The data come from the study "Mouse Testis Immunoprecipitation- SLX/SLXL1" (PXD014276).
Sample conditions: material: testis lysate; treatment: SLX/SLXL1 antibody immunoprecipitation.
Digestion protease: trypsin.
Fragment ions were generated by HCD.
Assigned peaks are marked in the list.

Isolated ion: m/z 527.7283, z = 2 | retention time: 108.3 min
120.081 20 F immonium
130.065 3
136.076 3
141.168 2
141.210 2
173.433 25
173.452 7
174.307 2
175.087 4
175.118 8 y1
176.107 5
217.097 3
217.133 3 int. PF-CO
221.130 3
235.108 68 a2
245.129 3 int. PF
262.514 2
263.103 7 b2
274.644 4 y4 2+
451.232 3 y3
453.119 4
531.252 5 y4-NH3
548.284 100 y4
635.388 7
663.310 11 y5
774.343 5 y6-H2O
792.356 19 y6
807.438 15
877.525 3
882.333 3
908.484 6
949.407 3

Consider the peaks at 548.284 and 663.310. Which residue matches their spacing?
Peak-to-peak difference 115.026; matches aspartate (D), residue mass 115.027.

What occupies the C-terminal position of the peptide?
Arginine, i.e. R.

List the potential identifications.
DFEDPFER (firm)

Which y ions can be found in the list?
y1, y3, y4, y5 and y6.

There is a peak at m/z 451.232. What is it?
You are looking at y3 at m/z 451.232, which corresponds to the last 3 residues (FER), charge 1+.

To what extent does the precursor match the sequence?
The calculated m/z is 527.7274, so the error is +1.6 ppm.

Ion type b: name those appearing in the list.
b2.